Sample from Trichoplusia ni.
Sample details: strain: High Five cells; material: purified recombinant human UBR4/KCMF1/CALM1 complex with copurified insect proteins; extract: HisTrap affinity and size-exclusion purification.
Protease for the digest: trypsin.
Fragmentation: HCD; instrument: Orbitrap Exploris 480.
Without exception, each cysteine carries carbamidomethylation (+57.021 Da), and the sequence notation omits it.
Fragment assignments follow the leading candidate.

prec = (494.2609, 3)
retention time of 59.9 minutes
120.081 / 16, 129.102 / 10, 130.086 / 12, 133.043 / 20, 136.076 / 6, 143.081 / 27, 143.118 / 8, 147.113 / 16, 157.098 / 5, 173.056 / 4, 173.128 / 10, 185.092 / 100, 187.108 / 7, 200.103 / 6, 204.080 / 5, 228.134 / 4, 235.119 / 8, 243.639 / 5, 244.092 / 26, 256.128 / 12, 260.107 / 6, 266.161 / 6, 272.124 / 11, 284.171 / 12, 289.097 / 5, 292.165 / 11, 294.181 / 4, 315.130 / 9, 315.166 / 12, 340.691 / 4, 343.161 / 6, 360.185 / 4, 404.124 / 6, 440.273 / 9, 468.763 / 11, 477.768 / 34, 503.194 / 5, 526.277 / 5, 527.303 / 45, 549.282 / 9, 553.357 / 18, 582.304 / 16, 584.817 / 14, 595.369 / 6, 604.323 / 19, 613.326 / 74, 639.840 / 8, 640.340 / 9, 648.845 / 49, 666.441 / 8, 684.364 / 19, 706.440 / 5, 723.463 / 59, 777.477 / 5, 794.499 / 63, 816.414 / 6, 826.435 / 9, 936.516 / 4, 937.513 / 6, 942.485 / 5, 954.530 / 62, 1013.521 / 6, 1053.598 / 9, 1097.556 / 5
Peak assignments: y1-H2O (129.10); y1-NH3 (130.09); C(cam) immonium (133.04); AA internal (143.08); y1 (147.11); a2 (157.10); GD internal (173.06); b2 (185.09); AAG internal (200.10); a3 (228.13); AGD internal (244.09); b3 (256.13); VC internal (260.11); y2-H2O (266.16); GDV internal (272.12); y2 (284.17); CAG internal (289.10); AAGD internal (315.13); AGDV internal (343.16); y3 (440.27); y8++ (477.77); y9++ (527.30); y4 (553.36); y10++ (584.82); y11-H2O++ (604.32); y11++ (613.33); y12-H2O++ (639.84); y12-H2O++ isotope (640.34); y12++ (648.85); y5 (666.44); y13++ (684.36); y6-NH3 (706.44); y6 (723.46); y7-NH3 (777.48); y7 (794.50); y8 (954.53); y9 (1053.60)
Leading candidate: (+42.01)-AAAGDVCAGLLRHK, probability 99%
Elemental formula: C62H105N21O19S | Monoisotopic mass: 1479.7616 Da | Precursor mass error: -0.5 ppm | Cleavages seen: 13 of 13 | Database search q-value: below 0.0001 | Source protein: Tight junction protein ZO-1-like isoform X1 (LOC113499368, A0A7E5W4N3) | Protein positions: 2-15 | Organism: Trichoplusia ni | Neutral mass: 1479.761 Da